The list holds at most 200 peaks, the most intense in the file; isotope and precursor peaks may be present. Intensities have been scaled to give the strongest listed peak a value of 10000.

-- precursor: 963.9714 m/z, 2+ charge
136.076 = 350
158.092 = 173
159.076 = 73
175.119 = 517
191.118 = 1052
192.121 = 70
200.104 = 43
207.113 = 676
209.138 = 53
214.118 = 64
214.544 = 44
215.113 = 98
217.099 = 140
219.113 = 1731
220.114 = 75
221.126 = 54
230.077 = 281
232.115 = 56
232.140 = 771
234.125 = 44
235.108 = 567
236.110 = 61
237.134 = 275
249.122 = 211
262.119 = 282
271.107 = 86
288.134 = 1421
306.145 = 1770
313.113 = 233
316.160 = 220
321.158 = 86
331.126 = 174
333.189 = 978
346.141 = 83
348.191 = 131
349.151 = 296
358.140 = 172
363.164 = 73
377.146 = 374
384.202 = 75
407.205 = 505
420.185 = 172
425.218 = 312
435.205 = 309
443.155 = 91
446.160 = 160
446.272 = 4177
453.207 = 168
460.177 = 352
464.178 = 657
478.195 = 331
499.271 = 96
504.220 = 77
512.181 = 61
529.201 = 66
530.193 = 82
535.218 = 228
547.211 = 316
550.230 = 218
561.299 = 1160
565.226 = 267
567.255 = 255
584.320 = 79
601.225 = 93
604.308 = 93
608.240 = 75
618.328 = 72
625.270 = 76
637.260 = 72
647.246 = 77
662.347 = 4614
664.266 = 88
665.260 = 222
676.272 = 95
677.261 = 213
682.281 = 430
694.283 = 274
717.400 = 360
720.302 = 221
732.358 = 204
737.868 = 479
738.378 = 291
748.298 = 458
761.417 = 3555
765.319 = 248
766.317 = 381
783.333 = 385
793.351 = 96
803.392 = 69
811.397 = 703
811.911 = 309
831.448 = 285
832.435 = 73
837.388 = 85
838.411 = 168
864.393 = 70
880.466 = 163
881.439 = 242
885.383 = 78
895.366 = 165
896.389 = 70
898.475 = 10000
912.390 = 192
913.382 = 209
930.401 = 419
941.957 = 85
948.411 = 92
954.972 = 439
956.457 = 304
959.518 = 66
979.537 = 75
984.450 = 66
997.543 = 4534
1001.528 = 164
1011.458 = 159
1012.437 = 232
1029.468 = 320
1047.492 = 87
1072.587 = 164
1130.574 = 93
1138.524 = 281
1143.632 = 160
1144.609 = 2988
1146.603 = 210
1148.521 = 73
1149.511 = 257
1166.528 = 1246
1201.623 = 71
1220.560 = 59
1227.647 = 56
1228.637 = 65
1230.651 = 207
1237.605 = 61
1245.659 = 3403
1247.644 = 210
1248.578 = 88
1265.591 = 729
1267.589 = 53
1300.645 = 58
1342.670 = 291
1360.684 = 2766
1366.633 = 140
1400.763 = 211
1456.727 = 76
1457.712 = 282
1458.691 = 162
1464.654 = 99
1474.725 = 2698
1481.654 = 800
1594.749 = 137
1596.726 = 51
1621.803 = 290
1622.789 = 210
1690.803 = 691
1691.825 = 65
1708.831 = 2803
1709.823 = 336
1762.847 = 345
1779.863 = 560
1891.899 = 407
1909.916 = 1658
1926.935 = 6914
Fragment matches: 158.092 y1-NH3; 159.076 internal AS; 175.119 y1; 191.118 a2; 192.121 a2 13C; 207.113 internal SF-CO; 209.138 internal VH-CO; 215.113 y2-NH3; 217.099 internal SF-H2O; 219.113 b2; 220.114 b2 13C; 221.126 internal TF-CO; 230.077 internal ND; 232.140 y2; 234.125 internal FN-CO; 235.108 internal SF; 236.110 internal SF 13C; 237.134 internal VH; 249.122 internal TF; 262.119 internal FN; 288.134 b3-H2O; 306.145 b3; 313.113 internal NDT-H2O; 316.160 y3-NH3; 331.126 internal NDT; 333.189 y3; 348.191 internal TFV; 349.151 internal SFN; 377.146 internal FND; 384.202 internal FVH; 420.185 internal ASFN; 425.218 a4; 435.205 b4-H2O; 446.272 y4; 453.207 b4; 464.178 internal SFND; 478.195 internal FNDT; 499.271 y9++; 550.230 b5-NH3; 561.299 y5; 567.255 b5; 662.347 y6; 664.266 b6-H2O; 665.260 b6-NH3; 682.281 b6; 737.868 y13++; 761.417 y7; 765.319 b7-H2O; 783.333 b7; 811.397 y14++; 880.466 y8-H2O; 881.439 y8-NH3; 898.475 y8; 912.390 b8-H2O; 913.382 b8-NH3; 930.401 b8; 954.972 prec-H2O++; 979.537 y9-H2O; 997.543 y9; 1011.458 b9-H2O; 1012.437 b9-NH3; 1029.468 b9; 1138.524 a10; 1144.609 y10; 1148.521 b10-H2O; 1149.511 b10-NH3; 1166.528 b10; 1227.647 y11-H2O; 1228.637 y11-NH3; 1237.605 a11; 1245.659 y11; 1248.578 b11-NH3; 1265.591 b11; 1342.670 y12-H2O; 1360.684 y12; 1366.633 b12; 1456.727 y13-H2O; 1457.712 y13-NH3; 1464.654 b13-NH3; 1474.725 y13; 1481.654 b13; 1594.749 b14; 1621.803 y14; 1690.803 y15-H2O; 1708.831 y15; 1709.823 y15 13C; 1762.847 y16-NH3; 1779.863 y16; 1926.935 prec
Candidate peptides:
1. FASFNDTFVHVTDLTGR: very strong, 99%
Modified residues: none | Precursor error: +0.6 ppm | Intensity explained: 86% | Bonds covered: 16 of 16 | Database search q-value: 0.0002 | Measured neutral mass: 1925.928 Da | Stretches of unproven order: none

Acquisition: The origin of the sample is Verticillium dahliae JR2. Sample details: strain: JR2; material: mycelium; medium: simulated xylem medium; time: 2 days; extract: GFP pull-down eluate. The digesting enzyme was trypsin. MS/MS acquired on Q Exactive HF. Fragment peaks have been charge-reduced to 1+ wherever their charge could be determined.